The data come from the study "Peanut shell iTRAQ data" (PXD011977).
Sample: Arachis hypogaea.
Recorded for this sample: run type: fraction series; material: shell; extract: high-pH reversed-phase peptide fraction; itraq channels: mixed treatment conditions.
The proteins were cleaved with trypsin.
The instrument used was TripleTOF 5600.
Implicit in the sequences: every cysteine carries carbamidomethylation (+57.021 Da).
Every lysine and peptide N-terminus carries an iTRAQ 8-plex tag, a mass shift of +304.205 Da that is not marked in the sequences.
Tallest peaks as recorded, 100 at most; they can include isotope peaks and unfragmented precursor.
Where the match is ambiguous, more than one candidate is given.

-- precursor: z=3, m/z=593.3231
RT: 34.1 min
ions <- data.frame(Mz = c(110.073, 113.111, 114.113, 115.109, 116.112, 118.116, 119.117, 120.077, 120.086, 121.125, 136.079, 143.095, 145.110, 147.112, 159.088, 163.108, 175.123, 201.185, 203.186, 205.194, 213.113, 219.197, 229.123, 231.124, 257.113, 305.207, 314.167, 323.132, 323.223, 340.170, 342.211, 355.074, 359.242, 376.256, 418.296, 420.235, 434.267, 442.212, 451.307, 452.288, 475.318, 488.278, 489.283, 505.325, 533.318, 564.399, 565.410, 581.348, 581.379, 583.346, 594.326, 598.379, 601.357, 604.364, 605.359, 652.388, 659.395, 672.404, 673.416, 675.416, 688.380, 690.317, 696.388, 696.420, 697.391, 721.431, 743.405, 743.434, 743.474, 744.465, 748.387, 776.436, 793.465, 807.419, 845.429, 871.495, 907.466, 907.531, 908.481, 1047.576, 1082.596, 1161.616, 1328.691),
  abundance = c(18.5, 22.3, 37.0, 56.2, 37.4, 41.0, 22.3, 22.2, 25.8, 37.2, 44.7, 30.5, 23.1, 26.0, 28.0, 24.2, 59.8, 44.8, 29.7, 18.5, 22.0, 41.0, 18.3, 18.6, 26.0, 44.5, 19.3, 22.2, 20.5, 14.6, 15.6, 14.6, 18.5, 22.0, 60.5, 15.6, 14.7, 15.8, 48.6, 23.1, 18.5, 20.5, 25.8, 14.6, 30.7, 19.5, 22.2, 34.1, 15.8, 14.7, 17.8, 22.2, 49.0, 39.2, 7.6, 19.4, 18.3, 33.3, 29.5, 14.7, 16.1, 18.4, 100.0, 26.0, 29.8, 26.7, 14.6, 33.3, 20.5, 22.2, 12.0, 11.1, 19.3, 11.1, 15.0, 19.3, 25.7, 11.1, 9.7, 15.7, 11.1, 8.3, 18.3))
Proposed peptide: LYDPNQAALEALR, probability 0.99
Modifications: only the fixed ones | Theoretical neutral mass: 1776.9677 Da | Intensity explained: 32% | Cleavages seen: 9 of 12 | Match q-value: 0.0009 | Order not fixed by the main ion series: P4-N5, A11-R13
Fragment annotation:
m/z 359.242: y3
m/z 488.278: y4
m/z 601.357: y5
m/z 672.404: y6
m/z 743.434: y7
m/z 871.495: y8
m/z 1082.596: y10
m/z 418.296: b1
m/z 581.348: b2
m/z 696.388: b3
m/z 907.466: b5
m/z 342.211: y3-17
m/z 583.346: y5-18
m/z 113.111: reporter ion
m/z 114.113: reporter ion
m/z 115.109: reporter ion
m/z 116.112: reporter ion
m/z 118.116: reporter ion
m/z 119.117: reporter ion
m/z 697.391: b3 13C